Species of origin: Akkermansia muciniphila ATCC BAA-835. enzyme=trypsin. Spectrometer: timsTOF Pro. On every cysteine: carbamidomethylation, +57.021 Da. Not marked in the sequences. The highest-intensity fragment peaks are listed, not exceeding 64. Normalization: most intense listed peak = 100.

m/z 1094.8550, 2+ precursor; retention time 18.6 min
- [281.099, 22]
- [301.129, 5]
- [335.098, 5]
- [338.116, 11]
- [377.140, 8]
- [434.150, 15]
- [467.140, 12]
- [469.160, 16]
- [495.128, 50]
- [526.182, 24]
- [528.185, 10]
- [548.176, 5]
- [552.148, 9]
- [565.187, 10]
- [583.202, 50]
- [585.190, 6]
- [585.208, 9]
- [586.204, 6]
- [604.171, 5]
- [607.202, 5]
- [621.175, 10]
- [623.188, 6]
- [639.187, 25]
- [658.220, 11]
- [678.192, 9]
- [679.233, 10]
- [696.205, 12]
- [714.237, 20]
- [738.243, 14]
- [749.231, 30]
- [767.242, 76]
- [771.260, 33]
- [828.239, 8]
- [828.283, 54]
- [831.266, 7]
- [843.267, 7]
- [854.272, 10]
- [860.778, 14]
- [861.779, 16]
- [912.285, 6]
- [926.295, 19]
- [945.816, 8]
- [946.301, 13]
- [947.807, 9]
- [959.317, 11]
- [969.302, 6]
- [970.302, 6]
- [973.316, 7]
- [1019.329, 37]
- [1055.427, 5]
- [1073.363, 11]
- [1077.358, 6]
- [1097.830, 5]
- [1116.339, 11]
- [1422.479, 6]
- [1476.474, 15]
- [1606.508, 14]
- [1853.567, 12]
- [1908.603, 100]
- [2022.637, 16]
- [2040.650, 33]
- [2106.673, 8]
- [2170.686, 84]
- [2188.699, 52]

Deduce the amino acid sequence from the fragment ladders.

A precursor at m/z 1094.8550 with charge 2+ means a neutral mass of 2187.695 Da.

In the y series, reading runs from the C-terminus and begins at water plus a proton (19.018):
y2 281.099: +262.081 = possibly D + F, or D + M(+15.99), or M + M
y3 338.116: +57.017 = G
y4 469.160: +131.044 = M
y5 526.182: +57.022 = G
y6 583.202: +57.020 = G
y7 714.237: +131.035 = M
y8 771.260: +57.023 = G
y9 828.283: +57.023 = G
y10 959.317: +131.034 = M
y? 1073.363: +114.046 = tentatively N, or G + G
Difference between MH+ and the last y ion: 1115.34 = a gap of unknown composition

b ladder from the N-terminus, baseline proton = 1.007:
b? 335.098: +334.091 = a gap of unknown composition
b? 495.128: +160.030 = C(+57.02)
b? 552.148: +57.020 = G
b? 639.187: +87.039 = S
b? 696.205: +57.018 = G
b? 767.242: +71.037 = A
b? 854.272: +87.030 = S
b? 969.302: +115.030 = D
b? 1116.339: +147.037 = M(+15.99)
b? 1606.508: +490.169 = a gap of unknown composition
b? 1908.603: +302.095 = a gap of unknown composition
MH+ minus water minus the last b ion: 262.09 = possibly D + F, or M + M

Partial sequence: (334.091 Da)CGSGASDM[Oxidation](114.046 Da)MGGMGGMG(262.081 Da).

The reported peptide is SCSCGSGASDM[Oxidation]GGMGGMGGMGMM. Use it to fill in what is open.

334.091 Da is SC[Carbamidomethyl]S, whose residues add up to 334.095.
114.046 Da is GG, whose residues add up to 114.043.
262.081 Da is MM, whose residues add up to 262.081.
Whole peptide: calculated 2187.695 Da, measured 2187.695.

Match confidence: high, 99%
Annotated peaks:
1908.603 → b21
767.242 → b8
828.283 → y9
2188.699 → parent
495.128 → b4
583.202 → y6
771.260 → y8
749.231 → b8-H2O
639.187 → b6
526.182 → y5
281.099 → y2
714.237 → y7
469.160 → y4
1606.508 → b17
696.205 → b7
1073.363 → y12
338.116 → y3
959.317 → y10
1116.339 → b11
621.175 → b6-H2O
854.272 → b9
552.148 → b5
678.192 → b7-H2O
970.302 → b10 M+1
969.302 → b10
1422.479 → y15
335.098 → b3